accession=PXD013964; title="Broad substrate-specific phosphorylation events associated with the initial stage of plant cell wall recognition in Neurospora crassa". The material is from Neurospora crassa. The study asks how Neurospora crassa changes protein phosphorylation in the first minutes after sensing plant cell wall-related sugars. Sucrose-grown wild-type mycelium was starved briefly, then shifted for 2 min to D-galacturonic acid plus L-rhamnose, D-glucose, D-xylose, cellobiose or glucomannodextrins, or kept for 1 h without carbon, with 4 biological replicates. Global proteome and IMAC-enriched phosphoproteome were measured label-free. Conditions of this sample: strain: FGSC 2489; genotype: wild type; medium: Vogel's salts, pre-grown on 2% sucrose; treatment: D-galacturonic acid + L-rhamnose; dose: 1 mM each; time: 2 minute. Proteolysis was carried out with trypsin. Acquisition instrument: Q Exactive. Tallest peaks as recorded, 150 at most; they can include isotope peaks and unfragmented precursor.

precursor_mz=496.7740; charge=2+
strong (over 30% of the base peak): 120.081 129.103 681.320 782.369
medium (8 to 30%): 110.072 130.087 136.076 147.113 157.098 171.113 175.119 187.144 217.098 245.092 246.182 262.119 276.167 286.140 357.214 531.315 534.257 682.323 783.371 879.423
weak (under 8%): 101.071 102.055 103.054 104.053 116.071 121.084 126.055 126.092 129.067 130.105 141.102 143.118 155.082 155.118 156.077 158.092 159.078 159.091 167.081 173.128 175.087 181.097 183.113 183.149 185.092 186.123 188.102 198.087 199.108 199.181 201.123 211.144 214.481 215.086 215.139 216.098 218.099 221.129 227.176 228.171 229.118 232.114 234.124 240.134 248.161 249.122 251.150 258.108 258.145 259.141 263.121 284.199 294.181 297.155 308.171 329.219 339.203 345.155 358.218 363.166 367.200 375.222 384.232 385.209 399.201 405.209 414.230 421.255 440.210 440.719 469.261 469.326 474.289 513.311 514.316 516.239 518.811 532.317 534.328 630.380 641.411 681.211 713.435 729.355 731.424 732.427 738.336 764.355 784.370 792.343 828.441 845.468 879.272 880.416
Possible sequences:
- FNTVGVEVK (prob. 0.99)
PTMs: none; Theoretical neutral mass: 991.5338 Da; Error: -0.4 ppm; Explained intensity: 45%; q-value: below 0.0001; Protein: Thioredoxin reductase (cys-9, P51978); Position in protein: 207-215; Organism: Neurospora crassa; Neutral mass: 991.533 Da; Order taken from the database: none
Ion assignments: {"102.055": "imm E", "120.081": "imm F", "121.084": "imm F isotope", "129.103": "y1-H2O", "130.087": "y1-NH3", "130.105": "y1-H2O isotope", "147.113": "y1", "228.171": "y2-H2O", "234.124": "a2", "240.134": "internal TVG-H2O", "245.092": "b2-NH3", "246.182": "y2", "258.145": "internal TVG", "262.119": "b2", "263.121": "b2 isotope", "286.140": "internal GVE", "345.155": "b3-H2O", "357.214": "y3-H2O", "358.218": "y3-H2O isotope", "363.166": "b3", "375.222": "y3", "385.209": "internal VGVE", "414.230": "y8-H2O++", "474.289": "y4", "513.311": "y5-H2O", "514.316": "y5-H2O isotope", "531.315": "y5", "532.317": "y5 isotope", "630.380": "y6", "729.355": "b7-H2O", "731.424": "y7", "732.427": "y7 isotope", "828.441": "b8-H2O", "845.468": "y8"}